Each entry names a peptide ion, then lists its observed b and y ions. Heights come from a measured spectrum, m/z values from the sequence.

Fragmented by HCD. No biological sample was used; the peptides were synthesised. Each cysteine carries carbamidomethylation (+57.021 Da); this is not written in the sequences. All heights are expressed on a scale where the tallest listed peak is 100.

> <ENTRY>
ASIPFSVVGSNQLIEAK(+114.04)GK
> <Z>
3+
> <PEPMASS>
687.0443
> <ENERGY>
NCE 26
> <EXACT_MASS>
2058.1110
"m/z (Th)","Int.","annotation"
"894.486","100","y16^2"
"759.436","30","y6"
"646.352","28","y5"
"517.309","12","y4"
"872.520","12","y7"
"1258.675","11","y11"
"679.375","8","y12^2"
"772.426","8","y14^2"
"204.134","6","y2"
"446.272","6","y3"
"380.222","4","y6^2"
"845.960","4","y15^2"
"1357.743","4","y12"
"159.076","3","b2"
"951.028","3","y17^2"
"1114.621","3","y9"
"147.113","2","y1"
"272.160","2","b3"
"629.841","2","y11^2"
"728.910","2","y13^2"
"1000.579","2","y8"
"1187.605","2","b12"
"1201.654","2","y10"
"601.330","1","y10^2"

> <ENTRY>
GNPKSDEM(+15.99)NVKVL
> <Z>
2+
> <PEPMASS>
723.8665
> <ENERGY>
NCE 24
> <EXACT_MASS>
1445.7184
"m/z (Th)","Int.","annotation"
"658.319","100","b12^2"
"638.334","59","y11^2"
"1088.468","25","b10"
"359.265","18","y3"
"608.785","11","b11^2"
"1050.514","10","y9"
"544.737","7","b10^2"
"172.072","5","b2"
"231.170","5","y2"
"599.278","5","b6"
"495.203","4","b9^2"
"989.399","4","b9"
"1216.563","4","b11"
"719.412","3","y6"
"728.321","3","b7"
"848.455","3","y7"
"397.219","2","b4"
"484.251","2","b5"
"875.356","2","b8"
"963.482","2","y8"
"1178.609","2","y10"
"1275.661","2","y11"
"458.334","1","y4"
"572.377","1","y5"
"695.356","1","y12^2"

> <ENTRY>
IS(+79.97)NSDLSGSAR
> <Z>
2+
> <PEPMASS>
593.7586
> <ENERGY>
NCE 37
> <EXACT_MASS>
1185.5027
"m/z (Th)","Int.","annotation"
"477.242","100","y5"
"590.326","96","y6"
"705.353","43","y7"
"390.210","41","y4"
"792.385","38","y8"
"175.119","22","y1"
"906.428","17","y9"
"281.090","10","b2"
"333.188","6","y3"
"246.156","5","y2"
"1073.426","2","y10"